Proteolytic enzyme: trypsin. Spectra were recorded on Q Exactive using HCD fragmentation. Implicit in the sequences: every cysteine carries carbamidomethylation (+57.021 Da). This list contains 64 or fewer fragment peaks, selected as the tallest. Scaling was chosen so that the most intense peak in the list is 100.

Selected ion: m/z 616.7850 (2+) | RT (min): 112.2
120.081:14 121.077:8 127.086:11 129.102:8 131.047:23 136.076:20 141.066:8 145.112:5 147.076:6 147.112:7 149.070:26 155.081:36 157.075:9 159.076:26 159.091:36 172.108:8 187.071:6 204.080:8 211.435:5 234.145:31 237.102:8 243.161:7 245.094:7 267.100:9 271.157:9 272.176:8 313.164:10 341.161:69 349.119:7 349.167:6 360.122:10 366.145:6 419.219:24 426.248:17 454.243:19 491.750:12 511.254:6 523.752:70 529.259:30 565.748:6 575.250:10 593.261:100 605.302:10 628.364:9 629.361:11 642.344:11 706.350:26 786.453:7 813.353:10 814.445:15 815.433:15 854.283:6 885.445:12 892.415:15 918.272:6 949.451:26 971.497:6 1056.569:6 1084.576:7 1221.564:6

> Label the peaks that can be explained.
147.11 y1 +K; 234.15 y2 +S; 349.17 y3 +D; 593.26 y5 +PM[+15.9949]; 706.35 y6 +I; 892.42 y7 +W; 949.45 y8 +G; 523.75 y9++ +P; 187.07 b2 +DA; 129.10 y1-H2O; 529.26 y5-CH4SO; 575.25 y5-H2O; 642.34 y6-CH4SO; 885.45 y8-CH4SO; 491.75 y9-CH4SO++; 159.08 a2; 341.16 int PGW; 360.12 int PM[+15.9949]D; 454.24 int PGWI; 159.09 immonium W

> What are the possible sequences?
1. DAPGWIPM[+15.9949]DSK (near certain)

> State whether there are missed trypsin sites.
None.

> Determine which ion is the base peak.
What appears at m/z 593.261 is y5, namely the last 5 residues (PMDSK), charge 1+.

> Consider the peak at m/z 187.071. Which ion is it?
m/z 187.071 is labelled b2, which refers to the first 2 residues (DA), charge 1+.

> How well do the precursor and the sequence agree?
Error in ppm: +0.9 (calculated m/z 616.7844).